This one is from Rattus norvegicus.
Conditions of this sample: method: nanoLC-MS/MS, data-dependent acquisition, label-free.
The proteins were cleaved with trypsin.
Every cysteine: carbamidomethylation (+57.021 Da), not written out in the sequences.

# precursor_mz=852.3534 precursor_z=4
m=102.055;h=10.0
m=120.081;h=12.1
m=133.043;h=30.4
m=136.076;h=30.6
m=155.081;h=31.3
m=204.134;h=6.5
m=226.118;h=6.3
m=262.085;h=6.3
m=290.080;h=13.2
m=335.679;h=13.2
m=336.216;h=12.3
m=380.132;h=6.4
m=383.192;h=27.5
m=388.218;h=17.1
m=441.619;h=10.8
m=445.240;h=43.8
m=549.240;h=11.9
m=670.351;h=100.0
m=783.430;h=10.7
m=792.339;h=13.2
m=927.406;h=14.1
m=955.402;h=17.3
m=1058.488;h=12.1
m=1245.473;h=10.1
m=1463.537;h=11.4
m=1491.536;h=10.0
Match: GYRGDGWYCECSPGFCEPGLDCLPQGPSGK
Estimated confidence: fairly confident
Precursor mass error: -3.0 ppm; Intensity explained: 92%; Backbone bonds with an ion: 10 of 29; Measured neutral mass: 3405.384 Da
Annotated peaks:
mz,ion
102.055,immonium E
120.081,immonium F
133.043,immonium C(cam)
136.076,immonium Y
155.081,int. PG
204.134,y2
226.118,int. PQ
262.085,int. CE-CO
290.080,int. CE
335.679,y7++
383.192,int. PGLD
388.218,y4
445.240,y5
549.240,b5
670.351,y7
783.430,y8
792.339,b7
927.406,a8
955.402,b8
1058.488,y10
1463.537,a12
1491.536,b12